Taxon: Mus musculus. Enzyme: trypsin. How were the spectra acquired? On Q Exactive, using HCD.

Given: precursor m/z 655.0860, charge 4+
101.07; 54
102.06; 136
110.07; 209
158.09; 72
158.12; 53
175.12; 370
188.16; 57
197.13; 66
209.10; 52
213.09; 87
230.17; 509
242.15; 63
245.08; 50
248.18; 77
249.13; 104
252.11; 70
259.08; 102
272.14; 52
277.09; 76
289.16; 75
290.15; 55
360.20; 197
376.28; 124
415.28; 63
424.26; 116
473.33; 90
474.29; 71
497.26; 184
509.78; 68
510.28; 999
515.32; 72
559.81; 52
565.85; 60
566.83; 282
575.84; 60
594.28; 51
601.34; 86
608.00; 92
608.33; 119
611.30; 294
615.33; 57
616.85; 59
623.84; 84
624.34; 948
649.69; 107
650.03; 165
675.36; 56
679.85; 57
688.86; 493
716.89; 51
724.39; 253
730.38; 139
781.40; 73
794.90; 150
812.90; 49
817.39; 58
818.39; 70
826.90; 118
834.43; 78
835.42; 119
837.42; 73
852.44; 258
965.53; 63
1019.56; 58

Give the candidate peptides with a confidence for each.
(+229.16)-K(+229.16)MEGDLN(+0.98)EM(+15.99)EIQLNHANR
Posterior probability: 98%

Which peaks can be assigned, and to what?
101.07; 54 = Imm-Q
102.06; 136 = Imm-E
110.07; 209 = Imm-H
158.09; 72 = y1-NH3
158.12; 53 = unassigned
175.12; 370 = y1
188.16; 57 = unassigned
197.13; 66 = unassigned
209.10; 52 = int. HA
213.09; 87 = unassigned
230.17; 509 = whole tag
242.15; 63 = int. IQ
245.08; 50 = int. N(+0.98)E
248.18; 77 = unassigned
249.13; 104 = y4^2
252.11; 70 = int. NH
259.08; 102 = int. EM(+15.99)-H2O
272.14; 52 = y2-NH3
277.09; 76 = int. EM(+15.99)
289.16; 75 = y2
290.15; 55 = unassigned
360.20; 197 = y3
376.28; 124 = unassigned
415.28; 63 = unassigned
424.26; 116 = b3^2
473.33; 90 = unassigned
474.29; 71 = unassigned
497.26; 184 = y4
509.78; 68 = unassigned
510.28; 999 = b5^2
515.32; 72 = unassigned
559.81; 52 = unassigned
565.85; 60 = unassigned
566.83; 282 = b6^2
575.84; 60 = unassigned
594.28; 51 = y5-NH3
601.34; 86 = unassigned
608.00; 92 = unassigned
608.33; 119 = unassigned
611.30; 294 = y5
615.33; 57 = b7-H2O^2
616.85; 59 = unassigned
623.84; 84 = unassigned
624.34; 948 = b7^2
649.69; 107 = unassigned
650.03; 165 = unassigned
675.36; 56 = unassigned
679.85; 57 = b8-H2O^2
688.86; 493 = b8^2
716.89; 51 = unassigned
724.39; 253 = y6
730.38; 139 = unassigned
781.40; 73 = unassigned
794.90; 150 = unassigned
812.90; 49 = unassigned
817.39; 58 = unassigned
818.39; 70 = b10-NH3^2
826.90; 118 = b10^2
834.43; 78 = unassigned
835.42; 119 = y7-NH3
837.42; 73 = unassigned
852.44; 258 = y7
965.53; 63 = y8
1019.56; 58 = b5

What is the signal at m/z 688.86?
For m/z 688.86, the assignment is b8^2: the first 8 residues (KMEGDLNE), charge 2+.

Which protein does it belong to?
Myosin-4 (Myh4, Q5SX39), residues 1621 to 1638; it is shared, with other genes numbering 1.

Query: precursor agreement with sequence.
The calculated m/z comes out at 655.0833, for an error of +4.1 ppm.

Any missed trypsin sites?
Number missed: 1, directly after K1.